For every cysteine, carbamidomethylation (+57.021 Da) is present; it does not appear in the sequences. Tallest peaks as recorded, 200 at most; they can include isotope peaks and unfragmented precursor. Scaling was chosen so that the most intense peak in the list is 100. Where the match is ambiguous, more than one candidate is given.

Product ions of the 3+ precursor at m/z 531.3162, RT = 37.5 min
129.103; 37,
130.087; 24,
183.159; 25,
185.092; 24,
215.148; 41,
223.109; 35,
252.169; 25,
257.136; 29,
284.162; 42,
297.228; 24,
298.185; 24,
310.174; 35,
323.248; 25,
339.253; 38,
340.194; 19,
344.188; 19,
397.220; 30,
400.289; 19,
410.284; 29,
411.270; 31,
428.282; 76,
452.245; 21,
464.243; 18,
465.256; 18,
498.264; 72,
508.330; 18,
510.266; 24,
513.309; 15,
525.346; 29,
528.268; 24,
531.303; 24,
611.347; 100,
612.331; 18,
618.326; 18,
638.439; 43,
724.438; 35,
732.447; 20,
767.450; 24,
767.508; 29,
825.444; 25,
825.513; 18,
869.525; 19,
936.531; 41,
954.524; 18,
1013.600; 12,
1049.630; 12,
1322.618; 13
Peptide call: KVISPLETLLTSYK (0.99)
PTMs: none
Mass error: +2.2 ppm
Backbone bonds with an ion: 8 of 13
Residues the ladder does not order: K1-S4, E7-T8, Y13-K14
Marked peaks: y1-H2O (129.103); y1-NH3 (130.087); y2 (310.174); b3-H2O (323.248); int(LET) (344.188); y3 (397.220); b4-H2O (410.284); b4-NH3 (411.270); b4 (428.282); y4 (498.264); b5 (525.346); y5 (611.347); b6 (638.439); y6 (724.438); y8-H2O (936.531); y8 (954.524)

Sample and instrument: Cleavage enzyme: trypsin.